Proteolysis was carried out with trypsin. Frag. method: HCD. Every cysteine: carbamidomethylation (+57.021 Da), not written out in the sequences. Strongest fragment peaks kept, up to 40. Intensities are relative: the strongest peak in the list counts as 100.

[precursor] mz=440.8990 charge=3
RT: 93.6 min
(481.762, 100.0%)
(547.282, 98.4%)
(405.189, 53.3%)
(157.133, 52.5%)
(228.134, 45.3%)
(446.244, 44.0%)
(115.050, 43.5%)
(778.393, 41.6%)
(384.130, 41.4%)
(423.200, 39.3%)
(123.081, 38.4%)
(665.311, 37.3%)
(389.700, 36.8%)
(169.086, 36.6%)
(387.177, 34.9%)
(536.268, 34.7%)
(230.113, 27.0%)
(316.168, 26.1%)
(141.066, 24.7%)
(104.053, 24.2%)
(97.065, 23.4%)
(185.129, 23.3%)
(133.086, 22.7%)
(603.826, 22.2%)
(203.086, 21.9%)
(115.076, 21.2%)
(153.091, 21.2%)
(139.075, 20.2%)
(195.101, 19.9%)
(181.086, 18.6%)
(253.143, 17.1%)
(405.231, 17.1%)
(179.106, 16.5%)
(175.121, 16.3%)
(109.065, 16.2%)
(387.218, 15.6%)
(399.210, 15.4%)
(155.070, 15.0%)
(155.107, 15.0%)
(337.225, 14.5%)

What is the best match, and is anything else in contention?
1) [Carbamyl]-ALMAILEHSHR, 0.99

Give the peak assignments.
104.053 = immonium M, 115.050 = b1, 157.133 = int(AI-CO), 175.121 = y1, 185.129 = int(AI), 203.086 = int(MA), 228.134 = b2, 316.168 = int(LMA), 389.700 = y6²⁺, 399.210 = y3, 446.244 = y7²⁺, 481.762 = y8²⁺, 536.268 = y4, 547.282 = y9²⁺, 603.826 = y10²⁺, 665.311 = y5, 778.393 = y6

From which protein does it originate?
General transcription factor II-I repeat domain-containing protein 1 (GTF2IRD1, Q9UHL9), residues 185 to 195.